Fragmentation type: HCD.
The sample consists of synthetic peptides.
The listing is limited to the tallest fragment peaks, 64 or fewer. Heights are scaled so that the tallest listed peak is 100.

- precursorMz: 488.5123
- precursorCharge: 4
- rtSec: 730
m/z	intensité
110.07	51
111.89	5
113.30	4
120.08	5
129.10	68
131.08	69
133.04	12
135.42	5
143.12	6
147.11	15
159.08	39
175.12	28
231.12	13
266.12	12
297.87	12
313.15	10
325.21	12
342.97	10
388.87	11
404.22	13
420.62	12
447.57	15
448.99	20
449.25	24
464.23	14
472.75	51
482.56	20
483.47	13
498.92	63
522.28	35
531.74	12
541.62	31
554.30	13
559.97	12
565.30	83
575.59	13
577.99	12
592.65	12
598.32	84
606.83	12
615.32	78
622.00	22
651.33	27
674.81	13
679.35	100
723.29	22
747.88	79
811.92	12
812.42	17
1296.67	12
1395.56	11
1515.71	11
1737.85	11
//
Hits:
- SAVAKHQWVHRPGAGGHR - 99%
Calculated monoisotopic mass: 1950.0197 Da
Mass error: +0.2 ppm
Identified fragments: 679.35 y12^2, 598.32 y16^3, 565.30 y15^3, 747.88 y13^2, 615.32 y11^2, 131.08 a2, 498.92 y13^3, 472.75 y9^2, 110.07 imm H, 159.08 b2, 522.28 y10^2, 541.62 y14^3, 175.12 y1, 651.33 y7, 449.25 y16^4 iso1, 622.00 y17^3, 448.99 y16^4, 404.22 y8^2, 266.12 int. HQ